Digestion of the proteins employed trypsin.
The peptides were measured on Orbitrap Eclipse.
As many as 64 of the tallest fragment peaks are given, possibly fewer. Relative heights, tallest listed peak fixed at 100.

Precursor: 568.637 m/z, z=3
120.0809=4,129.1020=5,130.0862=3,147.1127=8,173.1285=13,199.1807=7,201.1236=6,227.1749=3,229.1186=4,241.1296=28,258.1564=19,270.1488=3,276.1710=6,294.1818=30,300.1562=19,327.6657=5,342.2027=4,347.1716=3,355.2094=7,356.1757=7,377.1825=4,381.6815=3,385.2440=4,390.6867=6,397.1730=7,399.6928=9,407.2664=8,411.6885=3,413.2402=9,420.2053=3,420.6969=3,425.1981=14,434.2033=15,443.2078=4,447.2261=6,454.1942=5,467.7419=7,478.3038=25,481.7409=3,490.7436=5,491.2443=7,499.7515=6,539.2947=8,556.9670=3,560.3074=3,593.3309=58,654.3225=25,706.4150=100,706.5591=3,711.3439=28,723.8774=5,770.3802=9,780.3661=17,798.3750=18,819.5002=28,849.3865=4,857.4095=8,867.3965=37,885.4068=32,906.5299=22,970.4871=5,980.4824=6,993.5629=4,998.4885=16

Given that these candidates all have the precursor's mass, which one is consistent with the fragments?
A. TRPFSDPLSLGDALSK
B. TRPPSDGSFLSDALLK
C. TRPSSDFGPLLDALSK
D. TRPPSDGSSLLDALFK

Candidate D. Matching b and y ions: 4 for A, 14 for B, 4 for C and 24 for D.

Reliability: 99%
Peak labels: imm(F) 120.0809; y1-H2O+ 129.1020; y1-NH3+ 130.0862; y1+ 147.1127; internal SL-CO 173.1285; internal LL-CO 199.1807; internal SL 201.1236; internal LL 227.1749; internal LD 229.1186; b2-NH3+ 241.1296; b2+ 258.1564; b5++ 270.1488; y2-H2O+ 276.1710; y2+ 294.1818; internal LDA 300.1562; b6++ 327.6657; internal LLD 342.2027; b7-H2O++ 347.1716; b3+ 355.2094; b7++ 356.1757; b8-H2O++ 390.6867; internal PPSD 397.1730; b8++ 399.6928; y3+ 407.2664; internal LLDA 413.2402; b9-H2O++ 434.2033; b9++ 443.2078; internal DALF 447.2261; internal PPSDG 454.1942; y4+ 478.3038; b10-H2O++ 490.7436; b10++ 499.7515; b5+ 539.2947; y5+ 593.3309; b6+ 654.3225; y6+ 706.4150; b7+ 711.3439; y14++ 723.8774; a8+ 770.3802; b8-H2O+ 780.3661; b8+ 798.3750; y7+ 819.5002; a9+ 857.4095; b9-H2O+ 867.3965; b9+ 885.4068; y8+ 906.5299; b10-H2O+ 980.4824; y9+ 993.5629; b10+ 998.4885